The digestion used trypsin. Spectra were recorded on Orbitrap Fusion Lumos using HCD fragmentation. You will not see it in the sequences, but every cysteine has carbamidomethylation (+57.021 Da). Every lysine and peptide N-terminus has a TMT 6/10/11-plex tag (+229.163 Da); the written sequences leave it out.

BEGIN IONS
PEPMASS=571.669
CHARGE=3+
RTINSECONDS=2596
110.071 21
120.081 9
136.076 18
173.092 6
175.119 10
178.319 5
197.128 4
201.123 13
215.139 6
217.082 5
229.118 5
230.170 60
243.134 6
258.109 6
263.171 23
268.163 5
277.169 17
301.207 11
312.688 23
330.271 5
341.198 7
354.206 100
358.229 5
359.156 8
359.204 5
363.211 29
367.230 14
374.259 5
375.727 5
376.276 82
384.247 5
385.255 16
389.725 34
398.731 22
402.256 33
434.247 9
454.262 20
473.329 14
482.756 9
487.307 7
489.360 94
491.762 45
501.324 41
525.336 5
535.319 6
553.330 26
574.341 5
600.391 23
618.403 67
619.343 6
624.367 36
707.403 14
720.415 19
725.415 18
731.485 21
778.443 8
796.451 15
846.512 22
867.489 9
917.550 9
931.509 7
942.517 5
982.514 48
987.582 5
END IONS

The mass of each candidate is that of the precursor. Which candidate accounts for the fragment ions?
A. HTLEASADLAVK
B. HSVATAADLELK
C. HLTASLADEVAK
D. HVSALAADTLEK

HSVATAADLELK (B).

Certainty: 99%
Marked peaks:
- y1, 376.276
- y2, 489.360
- y3, 618.403
- y4, 731.485
- y5, 846.512
- y6, 917.550
- b1, 367.230
- b2, 454.262
- b3, 553.330
- b3²⁺, 277.169
- b4, 624.367
- b4²⁺, 312.688
- b5, 725.415
- b5²⁺, 363.211
- b6, 796.451
- b6²⁺, 398.731
- b7, 867.489
- b7²⁺, 434.247
- b8, 982.514
- b8²⁺, 491.762
- y3-H2O, 600.391
- b3-H2O, 535.319
- b3-H2O²⁺, 268.163
- b5-H2O, 707.403
- b5-H2O²⁺, 354.206
- b6-H2O, 778.443
- b6-H2O²⁺, 389.725
- b8-H2O²⁺, 482.756
- a3, 525.336
- int. AT, 173.092
- int. DL-CO, 201.123
- int. LE-CO, 215.139
- int. DL, 229.118
- int. LE, 243.134
- int. AAD, 258.109
- int. TAAD, 359.156
- immonium H, 110.071
- cleaved tag, 230.170